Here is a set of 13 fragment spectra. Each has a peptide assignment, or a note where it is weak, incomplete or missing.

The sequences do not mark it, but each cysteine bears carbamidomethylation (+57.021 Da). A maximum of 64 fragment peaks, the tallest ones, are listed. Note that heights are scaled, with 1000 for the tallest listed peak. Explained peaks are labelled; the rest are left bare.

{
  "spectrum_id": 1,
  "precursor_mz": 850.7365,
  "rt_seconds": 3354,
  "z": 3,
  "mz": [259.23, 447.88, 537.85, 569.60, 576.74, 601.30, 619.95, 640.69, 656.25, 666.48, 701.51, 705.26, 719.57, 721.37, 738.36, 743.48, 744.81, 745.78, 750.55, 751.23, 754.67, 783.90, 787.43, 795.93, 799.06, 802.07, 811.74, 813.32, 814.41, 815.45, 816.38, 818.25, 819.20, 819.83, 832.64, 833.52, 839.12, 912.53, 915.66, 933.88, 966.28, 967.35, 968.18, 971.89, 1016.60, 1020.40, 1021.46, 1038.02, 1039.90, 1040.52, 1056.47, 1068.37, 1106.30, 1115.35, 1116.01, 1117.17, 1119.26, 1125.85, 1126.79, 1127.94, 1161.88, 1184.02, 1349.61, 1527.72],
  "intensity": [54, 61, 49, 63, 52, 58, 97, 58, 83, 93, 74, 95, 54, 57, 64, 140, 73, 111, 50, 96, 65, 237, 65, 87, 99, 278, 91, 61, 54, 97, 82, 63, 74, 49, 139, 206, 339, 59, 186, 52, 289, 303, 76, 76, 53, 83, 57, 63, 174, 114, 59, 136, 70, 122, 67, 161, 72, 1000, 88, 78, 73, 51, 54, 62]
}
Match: no reliable match

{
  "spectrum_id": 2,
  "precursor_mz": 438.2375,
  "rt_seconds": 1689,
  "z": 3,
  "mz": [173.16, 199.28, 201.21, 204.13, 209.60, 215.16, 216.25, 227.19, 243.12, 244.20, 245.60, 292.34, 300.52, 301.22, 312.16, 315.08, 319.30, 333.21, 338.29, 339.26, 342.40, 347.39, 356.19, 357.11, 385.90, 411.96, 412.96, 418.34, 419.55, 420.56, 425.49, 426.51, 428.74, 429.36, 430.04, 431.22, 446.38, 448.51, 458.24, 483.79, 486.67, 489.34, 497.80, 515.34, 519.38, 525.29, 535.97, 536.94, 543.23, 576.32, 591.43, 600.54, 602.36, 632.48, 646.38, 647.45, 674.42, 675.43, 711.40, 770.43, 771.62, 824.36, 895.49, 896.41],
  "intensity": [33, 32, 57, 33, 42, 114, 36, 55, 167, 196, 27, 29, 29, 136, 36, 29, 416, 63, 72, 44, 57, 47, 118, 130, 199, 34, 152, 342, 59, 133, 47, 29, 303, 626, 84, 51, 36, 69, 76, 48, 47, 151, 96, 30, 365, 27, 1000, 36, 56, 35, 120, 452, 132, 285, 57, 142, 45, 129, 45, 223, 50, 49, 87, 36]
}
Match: no reliable match

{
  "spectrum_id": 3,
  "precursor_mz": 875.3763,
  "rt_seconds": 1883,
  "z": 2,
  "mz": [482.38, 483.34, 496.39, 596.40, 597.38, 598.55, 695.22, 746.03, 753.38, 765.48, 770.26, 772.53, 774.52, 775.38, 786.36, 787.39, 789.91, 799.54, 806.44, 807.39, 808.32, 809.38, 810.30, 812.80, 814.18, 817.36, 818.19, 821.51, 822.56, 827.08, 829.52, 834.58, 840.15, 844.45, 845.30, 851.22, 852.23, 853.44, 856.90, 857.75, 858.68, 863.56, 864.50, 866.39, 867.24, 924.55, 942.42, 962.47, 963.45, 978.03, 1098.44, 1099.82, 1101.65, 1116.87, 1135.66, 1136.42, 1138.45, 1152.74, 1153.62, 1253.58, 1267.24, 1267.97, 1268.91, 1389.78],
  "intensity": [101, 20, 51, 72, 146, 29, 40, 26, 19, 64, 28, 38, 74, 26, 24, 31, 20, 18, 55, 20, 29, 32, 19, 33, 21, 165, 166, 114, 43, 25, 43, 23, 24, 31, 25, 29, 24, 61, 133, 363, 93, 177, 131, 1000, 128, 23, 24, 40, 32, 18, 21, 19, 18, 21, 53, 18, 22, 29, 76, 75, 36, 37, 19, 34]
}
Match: no confident match

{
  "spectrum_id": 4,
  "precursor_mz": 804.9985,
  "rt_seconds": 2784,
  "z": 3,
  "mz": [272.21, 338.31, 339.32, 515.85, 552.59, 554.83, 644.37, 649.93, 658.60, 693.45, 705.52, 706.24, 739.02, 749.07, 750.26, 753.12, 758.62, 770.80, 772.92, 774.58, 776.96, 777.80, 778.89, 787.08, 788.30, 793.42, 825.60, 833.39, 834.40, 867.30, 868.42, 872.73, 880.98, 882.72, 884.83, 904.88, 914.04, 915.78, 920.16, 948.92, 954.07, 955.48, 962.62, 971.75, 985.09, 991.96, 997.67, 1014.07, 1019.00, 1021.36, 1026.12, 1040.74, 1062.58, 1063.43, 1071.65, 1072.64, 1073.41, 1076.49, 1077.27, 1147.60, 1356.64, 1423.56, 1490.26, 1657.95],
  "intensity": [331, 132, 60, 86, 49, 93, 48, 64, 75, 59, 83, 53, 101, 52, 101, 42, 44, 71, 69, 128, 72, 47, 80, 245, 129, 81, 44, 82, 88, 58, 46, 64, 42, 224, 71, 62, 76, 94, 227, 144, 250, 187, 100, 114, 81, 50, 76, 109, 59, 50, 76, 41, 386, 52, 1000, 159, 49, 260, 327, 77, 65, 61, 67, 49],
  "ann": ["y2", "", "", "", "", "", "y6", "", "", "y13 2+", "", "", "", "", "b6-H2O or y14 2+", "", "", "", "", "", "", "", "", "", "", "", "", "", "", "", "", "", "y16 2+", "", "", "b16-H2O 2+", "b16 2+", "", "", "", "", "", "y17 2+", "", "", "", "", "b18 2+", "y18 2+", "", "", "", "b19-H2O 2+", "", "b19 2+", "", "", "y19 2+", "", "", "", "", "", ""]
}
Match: NM(+15.99)DLYDFLNHNDM(+15.99)GGGEADPR
Est. probability: 95%
Stretches of unproven order: N1-M2, D6-L8, N9-G15, E17-A18, P20-R21

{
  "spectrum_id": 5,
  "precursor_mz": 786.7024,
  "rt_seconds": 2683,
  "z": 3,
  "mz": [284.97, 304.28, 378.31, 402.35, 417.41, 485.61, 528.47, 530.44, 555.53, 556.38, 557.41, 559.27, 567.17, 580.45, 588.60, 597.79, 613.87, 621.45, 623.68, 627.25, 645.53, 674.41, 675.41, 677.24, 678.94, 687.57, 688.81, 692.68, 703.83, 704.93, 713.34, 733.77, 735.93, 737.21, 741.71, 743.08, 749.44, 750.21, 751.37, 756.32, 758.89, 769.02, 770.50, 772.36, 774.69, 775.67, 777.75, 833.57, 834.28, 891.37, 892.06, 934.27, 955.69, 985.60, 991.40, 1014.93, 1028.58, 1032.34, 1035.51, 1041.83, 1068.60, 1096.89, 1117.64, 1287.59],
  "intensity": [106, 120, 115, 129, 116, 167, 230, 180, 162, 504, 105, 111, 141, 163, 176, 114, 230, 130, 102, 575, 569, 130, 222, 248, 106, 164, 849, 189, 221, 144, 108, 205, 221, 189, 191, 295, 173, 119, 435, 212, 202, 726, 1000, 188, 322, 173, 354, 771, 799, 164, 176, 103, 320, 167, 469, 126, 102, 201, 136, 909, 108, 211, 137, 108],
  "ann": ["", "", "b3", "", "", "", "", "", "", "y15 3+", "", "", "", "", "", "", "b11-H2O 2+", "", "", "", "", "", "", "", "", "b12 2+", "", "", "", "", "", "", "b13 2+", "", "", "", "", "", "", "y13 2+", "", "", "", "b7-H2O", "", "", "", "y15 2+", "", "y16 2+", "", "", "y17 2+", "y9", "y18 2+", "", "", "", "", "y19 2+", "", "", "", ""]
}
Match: LYTAEDPGIHFEPYGDVSGYK
Est. probability: 85%
Stretches of unproven order: L1-Y2, P7-G8, I9-E12, Y14-K21

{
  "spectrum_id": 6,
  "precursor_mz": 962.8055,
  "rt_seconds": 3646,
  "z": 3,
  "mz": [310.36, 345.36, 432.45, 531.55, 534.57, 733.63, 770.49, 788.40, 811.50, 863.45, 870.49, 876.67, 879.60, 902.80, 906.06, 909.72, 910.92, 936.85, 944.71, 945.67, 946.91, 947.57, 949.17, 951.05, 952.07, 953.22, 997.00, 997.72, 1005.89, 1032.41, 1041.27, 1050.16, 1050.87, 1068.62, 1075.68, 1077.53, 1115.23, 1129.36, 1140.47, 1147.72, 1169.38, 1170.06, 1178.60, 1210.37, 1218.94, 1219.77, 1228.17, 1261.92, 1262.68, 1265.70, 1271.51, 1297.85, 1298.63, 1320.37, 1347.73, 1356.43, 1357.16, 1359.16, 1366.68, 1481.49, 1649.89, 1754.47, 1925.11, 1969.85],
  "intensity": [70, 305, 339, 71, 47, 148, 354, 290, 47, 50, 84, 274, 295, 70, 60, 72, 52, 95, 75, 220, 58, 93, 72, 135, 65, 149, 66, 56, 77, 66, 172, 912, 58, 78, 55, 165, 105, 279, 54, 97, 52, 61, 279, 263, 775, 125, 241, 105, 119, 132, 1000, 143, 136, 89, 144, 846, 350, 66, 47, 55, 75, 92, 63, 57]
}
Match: no peptide assigned

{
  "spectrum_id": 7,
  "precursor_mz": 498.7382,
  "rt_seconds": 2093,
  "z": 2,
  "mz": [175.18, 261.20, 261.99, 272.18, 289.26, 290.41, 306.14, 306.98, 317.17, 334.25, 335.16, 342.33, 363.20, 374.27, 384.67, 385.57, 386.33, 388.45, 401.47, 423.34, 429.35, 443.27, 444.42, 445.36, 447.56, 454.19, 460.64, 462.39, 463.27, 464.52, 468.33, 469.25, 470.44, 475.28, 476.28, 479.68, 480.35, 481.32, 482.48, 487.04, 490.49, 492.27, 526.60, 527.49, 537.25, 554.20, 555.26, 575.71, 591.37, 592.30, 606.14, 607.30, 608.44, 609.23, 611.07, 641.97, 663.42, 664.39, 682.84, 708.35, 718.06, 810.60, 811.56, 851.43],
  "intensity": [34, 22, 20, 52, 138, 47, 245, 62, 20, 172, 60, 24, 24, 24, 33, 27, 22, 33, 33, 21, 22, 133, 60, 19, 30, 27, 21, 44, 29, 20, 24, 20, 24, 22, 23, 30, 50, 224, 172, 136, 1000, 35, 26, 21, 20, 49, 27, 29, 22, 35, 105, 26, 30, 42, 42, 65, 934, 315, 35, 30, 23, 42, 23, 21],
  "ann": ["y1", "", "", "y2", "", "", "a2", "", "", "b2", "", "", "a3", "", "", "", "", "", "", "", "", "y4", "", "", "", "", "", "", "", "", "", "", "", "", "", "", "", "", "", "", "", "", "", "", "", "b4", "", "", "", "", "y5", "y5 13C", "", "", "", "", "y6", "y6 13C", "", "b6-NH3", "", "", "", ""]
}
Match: WFGYGNPR
Est. probability: 99%
Stretches of unproven order: W1-F2, G5-N6

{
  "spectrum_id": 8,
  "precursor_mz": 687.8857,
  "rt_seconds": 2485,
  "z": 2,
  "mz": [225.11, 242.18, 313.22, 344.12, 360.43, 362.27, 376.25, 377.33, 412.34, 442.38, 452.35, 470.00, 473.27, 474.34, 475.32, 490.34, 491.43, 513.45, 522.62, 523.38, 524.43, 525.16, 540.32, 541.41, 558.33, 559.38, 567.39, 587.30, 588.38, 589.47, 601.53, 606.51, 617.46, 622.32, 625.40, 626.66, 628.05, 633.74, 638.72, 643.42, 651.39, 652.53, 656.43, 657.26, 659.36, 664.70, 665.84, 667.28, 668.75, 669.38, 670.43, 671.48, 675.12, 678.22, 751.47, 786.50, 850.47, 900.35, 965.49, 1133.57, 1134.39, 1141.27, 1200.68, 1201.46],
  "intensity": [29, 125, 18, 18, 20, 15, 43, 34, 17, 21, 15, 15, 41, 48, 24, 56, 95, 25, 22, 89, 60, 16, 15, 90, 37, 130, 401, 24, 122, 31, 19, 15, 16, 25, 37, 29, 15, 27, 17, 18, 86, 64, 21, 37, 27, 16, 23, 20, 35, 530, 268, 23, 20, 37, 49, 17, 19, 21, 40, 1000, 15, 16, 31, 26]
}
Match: no peptide assigned

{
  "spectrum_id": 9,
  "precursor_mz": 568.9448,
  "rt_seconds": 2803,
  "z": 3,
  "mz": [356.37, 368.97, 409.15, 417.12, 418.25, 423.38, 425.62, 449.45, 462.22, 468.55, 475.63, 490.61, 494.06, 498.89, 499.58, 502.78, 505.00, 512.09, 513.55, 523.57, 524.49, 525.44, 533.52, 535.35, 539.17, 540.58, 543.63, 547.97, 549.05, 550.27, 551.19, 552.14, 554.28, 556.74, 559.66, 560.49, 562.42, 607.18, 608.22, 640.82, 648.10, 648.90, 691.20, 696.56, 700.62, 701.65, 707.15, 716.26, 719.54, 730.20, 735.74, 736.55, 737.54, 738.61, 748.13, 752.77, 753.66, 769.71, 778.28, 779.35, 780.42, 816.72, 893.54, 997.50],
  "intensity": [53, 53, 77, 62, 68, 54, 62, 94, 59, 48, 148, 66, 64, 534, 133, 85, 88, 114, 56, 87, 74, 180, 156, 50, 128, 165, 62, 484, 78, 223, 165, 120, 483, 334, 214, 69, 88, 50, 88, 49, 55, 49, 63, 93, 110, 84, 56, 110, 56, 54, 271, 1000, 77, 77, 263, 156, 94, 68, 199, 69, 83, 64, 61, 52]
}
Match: not identified

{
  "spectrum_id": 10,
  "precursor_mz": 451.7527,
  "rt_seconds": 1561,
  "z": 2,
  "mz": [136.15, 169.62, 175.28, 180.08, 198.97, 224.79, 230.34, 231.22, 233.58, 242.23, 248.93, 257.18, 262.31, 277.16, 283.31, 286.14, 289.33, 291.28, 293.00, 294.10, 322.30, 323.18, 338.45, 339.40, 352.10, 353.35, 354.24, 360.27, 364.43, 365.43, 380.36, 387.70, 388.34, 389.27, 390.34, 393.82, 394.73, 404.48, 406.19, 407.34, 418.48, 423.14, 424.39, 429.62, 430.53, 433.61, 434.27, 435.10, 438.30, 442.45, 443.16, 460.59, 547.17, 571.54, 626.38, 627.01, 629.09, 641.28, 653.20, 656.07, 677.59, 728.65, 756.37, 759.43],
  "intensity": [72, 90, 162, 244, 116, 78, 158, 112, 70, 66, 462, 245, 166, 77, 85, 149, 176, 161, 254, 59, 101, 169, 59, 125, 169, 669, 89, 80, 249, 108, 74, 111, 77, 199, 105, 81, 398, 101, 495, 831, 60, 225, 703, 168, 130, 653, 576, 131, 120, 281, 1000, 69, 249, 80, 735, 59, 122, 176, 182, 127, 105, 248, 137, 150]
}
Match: unassigned

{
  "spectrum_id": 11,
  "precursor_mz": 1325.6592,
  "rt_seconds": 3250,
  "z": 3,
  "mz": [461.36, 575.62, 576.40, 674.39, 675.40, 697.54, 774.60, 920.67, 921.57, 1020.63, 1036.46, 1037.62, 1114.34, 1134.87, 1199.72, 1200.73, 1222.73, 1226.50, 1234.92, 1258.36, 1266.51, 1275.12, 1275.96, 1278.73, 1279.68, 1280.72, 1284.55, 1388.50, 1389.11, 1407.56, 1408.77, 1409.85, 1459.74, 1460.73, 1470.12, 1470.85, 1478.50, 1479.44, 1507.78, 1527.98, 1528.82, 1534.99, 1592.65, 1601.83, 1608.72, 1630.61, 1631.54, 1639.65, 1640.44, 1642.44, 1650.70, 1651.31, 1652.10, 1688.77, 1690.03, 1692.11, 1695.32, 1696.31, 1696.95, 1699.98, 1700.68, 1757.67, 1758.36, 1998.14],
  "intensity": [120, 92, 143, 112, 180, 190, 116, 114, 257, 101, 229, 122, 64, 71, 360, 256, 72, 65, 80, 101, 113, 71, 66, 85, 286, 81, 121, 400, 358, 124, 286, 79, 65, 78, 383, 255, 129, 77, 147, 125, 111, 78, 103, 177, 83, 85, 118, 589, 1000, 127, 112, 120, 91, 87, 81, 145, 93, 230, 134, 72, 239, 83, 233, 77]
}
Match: not identified

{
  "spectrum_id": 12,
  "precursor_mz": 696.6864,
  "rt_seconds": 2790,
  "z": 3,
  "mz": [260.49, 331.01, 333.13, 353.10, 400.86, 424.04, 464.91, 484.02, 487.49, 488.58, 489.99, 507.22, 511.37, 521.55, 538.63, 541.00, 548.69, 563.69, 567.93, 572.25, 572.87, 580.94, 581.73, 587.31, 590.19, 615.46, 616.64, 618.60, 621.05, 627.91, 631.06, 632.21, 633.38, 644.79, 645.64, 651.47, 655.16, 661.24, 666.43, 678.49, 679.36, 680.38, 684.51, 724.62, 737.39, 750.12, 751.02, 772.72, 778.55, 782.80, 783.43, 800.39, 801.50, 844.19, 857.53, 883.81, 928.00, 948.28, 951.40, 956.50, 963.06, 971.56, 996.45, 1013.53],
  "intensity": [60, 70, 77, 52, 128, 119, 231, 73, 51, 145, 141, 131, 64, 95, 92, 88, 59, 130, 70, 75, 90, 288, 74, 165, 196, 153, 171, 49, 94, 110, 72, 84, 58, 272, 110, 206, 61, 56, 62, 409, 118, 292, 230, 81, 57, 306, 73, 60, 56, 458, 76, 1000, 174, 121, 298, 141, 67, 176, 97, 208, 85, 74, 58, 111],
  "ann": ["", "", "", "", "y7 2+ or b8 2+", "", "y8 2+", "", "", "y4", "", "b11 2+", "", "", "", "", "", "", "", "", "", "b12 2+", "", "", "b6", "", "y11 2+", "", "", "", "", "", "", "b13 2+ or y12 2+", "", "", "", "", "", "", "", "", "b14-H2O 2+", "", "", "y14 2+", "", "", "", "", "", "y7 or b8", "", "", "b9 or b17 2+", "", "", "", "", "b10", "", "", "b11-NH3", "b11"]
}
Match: QSMGGEPIGVGFQPTNIDIK
Est. probability: 90%
Stretches of unproven order: Q1-E6, P7-G9, Q13-N16, I17-K20

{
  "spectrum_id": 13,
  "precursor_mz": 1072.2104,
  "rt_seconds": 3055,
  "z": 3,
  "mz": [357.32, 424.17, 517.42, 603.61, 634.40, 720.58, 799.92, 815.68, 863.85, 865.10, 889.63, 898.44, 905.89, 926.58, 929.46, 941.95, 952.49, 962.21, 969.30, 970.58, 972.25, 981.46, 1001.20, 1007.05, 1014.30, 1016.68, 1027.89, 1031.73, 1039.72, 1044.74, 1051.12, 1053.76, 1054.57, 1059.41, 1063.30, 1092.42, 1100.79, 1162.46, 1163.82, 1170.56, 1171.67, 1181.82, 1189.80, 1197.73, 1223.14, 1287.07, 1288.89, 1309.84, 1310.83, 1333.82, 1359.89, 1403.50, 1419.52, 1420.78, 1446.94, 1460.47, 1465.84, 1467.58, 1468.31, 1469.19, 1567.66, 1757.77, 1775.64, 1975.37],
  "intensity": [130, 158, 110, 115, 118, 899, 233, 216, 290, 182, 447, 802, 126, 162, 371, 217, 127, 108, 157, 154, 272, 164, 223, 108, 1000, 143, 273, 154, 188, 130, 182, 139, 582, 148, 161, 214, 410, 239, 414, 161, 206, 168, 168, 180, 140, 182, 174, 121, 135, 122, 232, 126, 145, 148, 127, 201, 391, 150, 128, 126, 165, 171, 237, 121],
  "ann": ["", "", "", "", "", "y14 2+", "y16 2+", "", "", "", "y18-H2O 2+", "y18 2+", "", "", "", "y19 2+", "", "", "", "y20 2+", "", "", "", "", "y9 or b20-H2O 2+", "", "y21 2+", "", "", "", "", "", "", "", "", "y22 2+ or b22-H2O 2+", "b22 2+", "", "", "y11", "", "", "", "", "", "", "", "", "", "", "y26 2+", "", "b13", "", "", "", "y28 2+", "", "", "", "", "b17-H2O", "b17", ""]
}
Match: NGIVIEQDYENGSPTGTPTAGVPITDLTINK
Est. probability: 90%
Stretches of unproven order: N1-I3, V4-I5, E6-E10, P14-T15, G16-T17, P18-A20, G21-V22, P23-K31

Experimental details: The biological material was derived from Verticillium longisporum. Protease: trypsin. For these measurements the instrument was LTQ Orbitrap Velos and fragmentation was done by CID. Fragment tolerance: 0.5 m/z.